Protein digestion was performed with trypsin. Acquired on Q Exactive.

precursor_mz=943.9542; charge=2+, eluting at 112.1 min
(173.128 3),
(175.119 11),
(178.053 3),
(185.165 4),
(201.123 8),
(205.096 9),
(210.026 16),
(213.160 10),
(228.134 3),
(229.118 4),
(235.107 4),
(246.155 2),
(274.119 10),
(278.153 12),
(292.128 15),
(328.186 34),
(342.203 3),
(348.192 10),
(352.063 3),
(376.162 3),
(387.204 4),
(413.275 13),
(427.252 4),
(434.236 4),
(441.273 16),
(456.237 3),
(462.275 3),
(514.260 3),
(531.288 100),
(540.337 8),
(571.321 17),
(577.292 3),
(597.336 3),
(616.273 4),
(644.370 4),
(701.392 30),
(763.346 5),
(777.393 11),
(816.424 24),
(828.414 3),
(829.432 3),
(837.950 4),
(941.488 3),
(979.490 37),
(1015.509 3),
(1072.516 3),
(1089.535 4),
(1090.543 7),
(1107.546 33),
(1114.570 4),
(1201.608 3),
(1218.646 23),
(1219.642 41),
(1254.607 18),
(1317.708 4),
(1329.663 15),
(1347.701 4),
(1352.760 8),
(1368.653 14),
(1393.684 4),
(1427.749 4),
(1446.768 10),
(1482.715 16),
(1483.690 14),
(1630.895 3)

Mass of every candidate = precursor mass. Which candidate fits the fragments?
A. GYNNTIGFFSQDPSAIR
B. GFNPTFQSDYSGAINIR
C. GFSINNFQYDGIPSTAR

C, sequence GFSINNFQYDGIPSTAR. Matched b and y ions per candidate: 1 for A, 2 for B and 13 for C.

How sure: confident
Assigned peaks: internal-SI-28 at 173.128; y1 at 175.119; internal-SI at 201.123; b2 at 205.096; internal-IN at 228.134; internal-FS at 235.107; y2 at 246.155; b3-18 at 274.119; b3 at 292.128; internal-FSI at 348.192; internal-NNF at 376.162; b4-18 at 387.204; y4 at 434.236; y5-17 at 514.260; y5 at 531.288; b6-17 at 616.273; y6 at 644.370; y7 at 701.392; b7-17 at 763.346; y8 at 816.424; y9 at 979.490; y10-18 at 1089.535; y10 at 1107.546; y11 at 1254.607; y12 at 1368.653